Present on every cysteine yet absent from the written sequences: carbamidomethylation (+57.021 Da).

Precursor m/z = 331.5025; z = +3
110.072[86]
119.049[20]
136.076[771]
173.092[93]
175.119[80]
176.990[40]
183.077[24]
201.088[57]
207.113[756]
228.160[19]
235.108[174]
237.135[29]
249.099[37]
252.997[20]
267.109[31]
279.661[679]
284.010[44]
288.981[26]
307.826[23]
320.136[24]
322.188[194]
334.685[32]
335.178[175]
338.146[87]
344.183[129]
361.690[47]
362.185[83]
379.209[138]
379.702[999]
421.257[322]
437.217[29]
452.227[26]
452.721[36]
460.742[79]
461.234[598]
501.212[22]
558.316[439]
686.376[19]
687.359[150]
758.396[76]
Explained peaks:
mz,ion
175.119,y1
322.188,y2
421.257,y3
558.316,y4
279.661,y4^2
687.359,y5
344.183,y5^2
758.396,y6
379.702,y6^2
461.234,y7^2
307.826,y7^3
235.108,b2
452.721,y7-17^2
207.113,a2
173.092,internal AQ(deam)-28
201.088,internal AQ(deam)
237.135,internal HV
267.109,internal Q(deam)H
338.146,internal AQ(deam)H
437.217,internal AQ(deam)HV
501.212,internal YAQ(deam)H
110.072,immonium H
136.076,immonium Y
Match: AYAQ(deam)HVFR
Reliability: 99%
Formula: C46H65N13O12
Error: -1.9 ppm
Explained intensity: 87%
Backbone bonds with an ion: 7 of 7
Organism: Homo sapiens

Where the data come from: Sampled organism(s): Homo sapiens. Cleaved with trypsin. The fragmentation method was HCD.